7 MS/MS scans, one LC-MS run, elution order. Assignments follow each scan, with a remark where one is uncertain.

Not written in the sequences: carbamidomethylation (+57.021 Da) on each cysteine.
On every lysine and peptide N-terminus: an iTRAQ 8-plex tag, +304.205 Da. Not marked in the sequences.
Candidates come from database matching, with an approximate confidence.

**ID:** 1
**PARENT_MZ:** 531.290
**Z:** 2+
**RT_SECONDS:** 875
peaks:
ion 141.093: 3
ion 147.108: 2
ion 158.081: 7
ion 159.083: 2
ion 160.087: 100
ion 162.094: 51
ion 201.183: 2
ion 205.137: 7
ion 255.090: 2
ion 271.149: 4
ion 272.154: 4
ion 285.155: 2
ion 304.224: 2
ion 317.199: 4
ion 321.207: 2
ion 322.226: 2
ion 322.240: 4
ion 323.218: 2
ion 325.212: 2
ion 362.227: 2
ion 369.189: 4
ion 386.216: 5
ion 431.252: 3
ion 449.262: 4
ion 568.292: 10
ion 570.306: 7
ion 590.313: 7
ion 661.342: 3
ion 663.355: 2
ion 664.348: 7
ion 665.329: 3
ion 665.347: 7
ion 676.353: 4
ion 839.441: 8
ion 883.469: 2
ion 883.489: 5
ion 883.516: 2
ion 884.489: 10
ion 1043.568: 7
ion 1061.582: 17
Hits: unidentified
Precursor neutral mass: 1060.565 Da

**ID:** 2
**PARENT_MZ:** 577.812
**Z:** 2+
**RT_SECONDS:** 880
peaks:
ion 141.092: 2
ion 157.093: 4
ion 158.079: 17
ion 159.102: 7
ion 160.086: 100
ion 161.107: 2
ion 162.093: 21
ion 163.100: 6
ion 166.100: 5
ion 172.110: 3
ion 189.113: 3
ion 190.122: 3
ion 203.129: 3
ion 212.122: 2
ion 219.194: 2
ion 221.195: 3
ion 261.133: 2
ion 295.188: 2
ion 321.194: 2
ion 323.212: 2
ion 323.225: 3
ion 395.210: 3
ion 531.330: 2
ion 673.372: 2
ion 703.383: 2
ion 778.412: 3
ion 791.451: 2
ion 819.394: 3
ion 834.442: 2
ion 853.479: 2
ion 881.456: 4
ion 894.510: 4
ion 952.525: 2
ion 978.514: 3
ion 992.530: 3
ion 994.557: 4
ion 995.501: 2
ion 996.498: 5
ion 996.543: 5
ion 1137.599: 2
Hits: no reliable match
Precursor neutral mass: 1153.609 Da

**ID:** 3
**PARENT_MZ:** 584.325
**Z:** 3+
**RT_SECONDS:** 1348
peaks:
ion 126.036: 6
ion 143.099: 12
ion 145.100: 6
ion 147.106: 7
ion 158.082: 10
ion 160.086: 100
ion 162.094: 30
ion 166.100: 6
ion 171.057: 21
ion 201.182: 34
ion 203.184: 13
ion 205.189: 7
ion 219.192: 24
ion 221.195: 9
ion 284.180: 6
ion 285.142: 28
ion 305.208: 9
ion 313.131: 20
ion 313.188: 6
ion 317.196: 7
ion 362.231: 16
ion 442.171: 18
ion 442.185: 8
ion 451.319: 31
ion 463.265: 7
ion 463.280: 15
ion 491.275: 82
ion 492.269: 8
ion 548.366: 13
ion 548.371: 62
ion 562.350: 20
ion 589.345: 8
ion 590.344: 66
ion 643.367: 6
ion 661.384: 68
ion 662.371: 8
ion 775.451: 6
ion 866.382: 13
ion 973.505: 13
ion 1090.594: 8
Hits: unassigned
Precursor neutral mass: 1749.953 Da

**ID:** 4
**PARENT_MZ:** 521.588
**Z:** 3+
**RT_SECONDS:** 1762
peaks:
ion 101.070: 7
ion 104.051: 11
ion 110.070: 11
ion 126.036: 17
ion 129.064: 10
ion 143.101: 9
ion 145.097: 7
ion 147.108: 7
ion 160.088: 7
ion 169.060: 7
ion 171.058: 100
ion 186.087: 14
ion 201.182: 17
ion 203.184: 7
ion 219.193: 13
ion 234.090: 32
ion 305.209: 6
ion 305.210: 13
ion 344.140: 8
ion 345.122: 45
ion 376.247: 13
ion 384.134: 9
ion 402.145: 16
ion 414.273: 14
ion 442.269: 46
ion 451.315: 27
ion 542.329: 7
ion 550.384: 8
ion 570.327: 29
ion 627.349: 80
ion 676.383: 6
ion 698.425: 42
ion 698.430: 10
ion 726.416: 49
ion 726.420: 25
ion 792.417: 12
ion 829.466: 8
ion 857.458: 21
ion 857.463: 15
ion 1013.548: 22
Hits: no confident match
Precursor neutral mass: 1561.742 Da

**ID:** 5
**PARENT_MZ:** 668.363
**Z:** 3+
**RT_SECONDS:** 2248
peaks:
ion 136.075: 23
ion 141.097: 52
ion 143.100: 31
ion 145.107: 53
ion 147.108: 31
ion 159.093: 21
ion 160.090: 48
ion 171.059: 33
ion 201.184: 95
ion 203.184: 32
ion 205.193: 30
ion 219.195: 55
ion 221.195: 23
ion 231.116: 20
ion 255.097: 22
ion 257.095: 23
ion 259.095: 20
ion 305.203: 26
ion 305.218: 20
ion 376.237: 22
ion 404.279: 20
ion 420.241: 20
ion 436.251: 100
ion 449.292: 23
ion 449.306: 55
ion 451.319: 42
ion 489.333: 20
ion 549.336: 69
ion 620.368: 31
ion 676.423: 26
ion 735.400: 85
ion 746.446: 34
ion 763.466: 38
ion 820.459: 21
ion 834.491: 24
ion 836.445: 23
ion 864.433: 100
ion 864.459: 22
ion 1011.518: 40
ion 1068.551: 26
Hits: no peptide assigned
Precursor neutral mass: 2002.067 Da

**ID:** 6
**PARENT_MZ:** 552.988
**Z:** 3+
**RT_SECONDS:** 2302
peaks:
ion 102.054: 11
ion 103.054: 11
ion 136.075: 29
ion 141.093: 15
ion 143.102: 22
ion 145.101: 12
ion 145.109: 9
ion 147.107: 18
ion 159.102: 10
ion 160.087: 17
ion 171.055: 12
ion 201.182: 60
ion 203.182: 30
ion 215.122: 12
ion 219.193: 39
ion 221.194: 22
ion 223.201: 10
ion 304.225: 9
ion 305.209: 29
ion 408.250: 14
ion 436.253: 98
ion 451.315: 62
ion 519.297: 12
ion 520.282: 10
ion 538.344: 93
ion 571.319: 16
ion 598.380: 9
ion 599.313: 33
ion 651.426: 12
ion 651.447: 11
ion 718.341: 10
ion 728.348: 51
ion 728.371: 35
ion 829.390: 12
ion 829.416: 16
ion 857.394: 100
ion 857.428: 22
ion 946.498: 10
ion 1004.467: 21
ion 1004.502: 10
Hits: unknown
Precursor neutral mass: 1655.942 Da

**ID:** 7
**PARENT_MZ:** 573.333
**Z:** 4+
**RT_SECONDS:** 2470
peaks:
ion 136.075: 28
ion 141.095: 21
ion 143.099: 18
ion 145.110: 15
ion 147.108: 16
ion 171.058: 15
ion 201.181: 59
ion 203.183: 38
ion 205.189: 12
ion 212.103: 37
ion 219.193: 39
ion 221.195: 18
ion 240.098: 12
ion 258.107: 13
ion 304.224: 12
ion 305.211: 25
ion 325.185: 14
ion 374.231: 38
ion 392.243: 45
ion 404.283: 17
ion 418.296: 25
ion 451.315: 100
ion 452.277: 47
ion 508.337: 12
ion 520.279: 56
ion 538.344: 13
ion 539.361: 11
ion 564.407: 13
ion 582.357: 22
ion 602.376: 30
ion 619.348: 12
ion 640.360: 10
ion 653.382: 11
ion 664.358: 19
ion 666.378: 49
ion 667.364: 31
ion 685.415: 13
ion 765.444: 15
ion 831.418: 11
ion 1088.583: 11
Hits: no confident match
Precursor neutral mass: 2289.303 Da

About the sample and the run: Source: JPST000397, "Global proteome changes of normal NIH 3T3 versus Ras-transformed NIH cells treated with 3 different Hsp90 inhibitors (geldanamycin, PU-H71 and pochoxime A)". The sample was sourced from Mus musculus. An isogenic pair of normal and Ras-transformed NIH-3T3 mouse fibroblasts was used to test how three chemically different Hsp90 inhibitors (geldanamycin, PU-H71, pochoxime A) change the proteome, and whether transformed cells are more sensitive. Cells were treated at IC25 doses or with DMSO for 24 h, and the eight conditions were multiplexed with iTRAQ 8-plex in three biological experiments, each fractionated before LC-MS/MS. The sample: material: cultured fibroblast cells; time: 24 h treatment; medium: DMEM with 10% fetal bovine serum; mixed in run: normal NIH-3T3 and Ras-transformed NIH-3T3 cells treated with vehicle (DMSO), geldanamycin, PU-H71 or pochoxime A. Peptides were generated by digestion with trypsin. The data come from TripleTOF 5600.